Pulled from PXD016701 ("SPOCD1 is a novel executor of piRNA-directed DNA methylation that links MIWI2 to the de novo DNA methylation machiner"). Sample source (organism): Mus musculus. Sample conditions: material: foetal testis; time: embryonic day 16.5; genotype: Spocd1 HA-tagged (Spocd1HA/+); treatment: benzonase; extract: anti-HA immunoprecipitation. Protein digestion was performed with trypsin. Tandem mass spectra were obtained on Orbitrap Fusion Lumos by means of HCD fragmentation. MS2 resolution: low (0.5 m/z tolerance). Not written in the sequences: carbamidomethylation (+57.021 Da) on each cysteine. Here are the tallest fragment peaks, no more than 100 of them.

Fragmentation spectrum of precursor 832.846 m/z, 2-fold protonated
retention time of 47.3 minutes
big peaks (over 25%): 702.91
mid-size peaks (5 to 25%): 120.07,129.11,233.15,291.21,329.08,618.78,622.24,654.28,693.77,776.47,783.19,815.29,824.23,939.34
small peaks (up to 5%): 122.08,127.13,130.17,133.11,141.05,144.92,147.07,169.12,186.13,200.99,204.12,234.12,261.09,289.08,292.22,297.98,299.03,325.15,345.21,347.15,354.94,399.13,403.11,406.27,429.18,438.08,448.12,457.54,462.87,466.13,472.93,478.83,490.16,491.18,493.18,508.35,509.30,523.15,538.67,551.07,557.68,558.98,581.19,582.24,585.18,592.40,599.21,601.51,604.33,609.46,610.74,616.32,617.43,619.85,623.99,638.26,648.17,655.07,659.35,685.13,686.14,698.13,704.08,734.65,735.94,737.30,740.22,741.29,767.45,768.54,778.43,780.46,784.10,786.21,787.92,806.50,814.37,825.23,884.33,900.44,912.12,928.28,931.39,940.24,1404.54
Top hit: LFPACHDSDESDSGK
Estimated confidence: 99%
PTMs: only the fixed ones
Elemental formula: C68H101N19O28S
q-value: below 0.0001
Protein match: DNA (cytosine-5)-methyltransferase 3A (Dnmt3a, O88508)
Position in protein: 379-393
Observed mass: 1663.677 Da
Residues whose order the peaks leave open: D7-D9
Interpreted peaks: Imm-F = 120.07; y1-18 = 129.11; y1 = 147.07; y2-18 = 186.13; y2 = 204.12; a2 = 233.15; b2 = 261.09; y3 = 291.21; y4 = 406.27; y5 = 493.18; y10(2+) = 538.67; y11(2+) = 618.78; y6 = 622.24; y12(2+) = 654.28; y13(2+) = 702.91; y14(2+) = 776.47; a8 = 900.44; y9 = 939.34; y9 isotope = 940.24; y13 = 1404.54